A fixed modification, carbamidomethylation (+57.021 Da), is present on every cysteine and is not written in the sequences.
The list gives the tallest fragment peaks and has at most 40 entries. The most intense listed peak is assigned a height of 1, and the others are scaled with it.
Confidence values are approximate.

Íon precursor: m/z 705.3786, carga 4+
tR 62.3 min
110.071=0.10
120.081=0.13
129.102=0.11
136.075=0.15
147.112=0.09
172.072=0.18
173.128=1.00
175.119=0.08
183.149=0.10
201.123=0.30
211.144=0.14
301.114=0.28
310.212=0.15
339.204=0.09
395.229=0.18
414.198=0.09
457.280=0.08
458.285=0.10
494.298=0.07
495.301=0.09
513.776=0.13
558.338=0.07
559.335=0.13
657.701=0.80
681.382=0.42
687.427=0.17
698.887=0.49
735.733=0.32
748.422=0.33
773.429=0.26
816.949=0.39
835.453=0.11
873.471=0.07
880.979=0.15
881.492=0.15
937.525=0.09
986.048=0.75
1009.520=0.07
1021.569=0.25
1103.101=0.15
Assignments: 110.071 (H immonium) | 136.075 (Y immonium) | 172.072 (int NG) | 173.128 (a2) | 175.119 (y1) | 183.149 (int PL-28) | 201.123 (b2) | 211.144 (int PL) | 301.114 (int NGE) | 310.212 (int VLP) | 339.204 (int PLQ) | 414.198 (int INGE) | 513.776 (y11^2) | 657.701 (y20^3) | 681.382 (y21^3) | 698.887 (y15^2) | 735.733 (y22^3) | 748.422 (y16^2) | 773.429 (y23^3) | 816.949 (y17^2) | 835.453 (y25^3) | 873.471 (y26^3) | 880.979 (y18^2) | 937.525 (y19^2) | 986.048 (y20^2) | 1009.520 (y11-17) | 1021.569 (y21^2) | 1103.101 (y22^2)
Rank 1: SINGELYAPLQHVSAVLPGGAADRAGVR [confident, 99%]
Modified residues: none
Chemical formula: C123H200N38O38
Calculated mass: 2817.4886 Da
Cleavages seen: 13 of 27
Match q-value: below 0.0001
Measured neutral mass: 2817.485 Da
Residues whose order the peaks leave open: S1-I2, G4-E5, S14-L17, P18-V27

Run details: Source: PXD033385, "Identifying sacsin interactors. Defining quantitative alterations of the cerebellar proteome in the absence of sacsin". The study's record names Homo sapiens and Mus musculus. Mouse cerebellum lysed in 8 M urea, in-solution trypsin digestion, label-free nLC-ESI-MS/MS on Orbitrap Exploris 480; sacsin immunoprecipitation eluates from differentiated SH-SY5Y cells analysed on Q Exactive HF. Experimental condition: strain: C57BL/6; material: cerebellum; genotype: Sacs knockout; extract: whole tissue lysate (8 M urea); method: Orbitrap Exploris 480. Digested with trypsin. These are HCD spectra.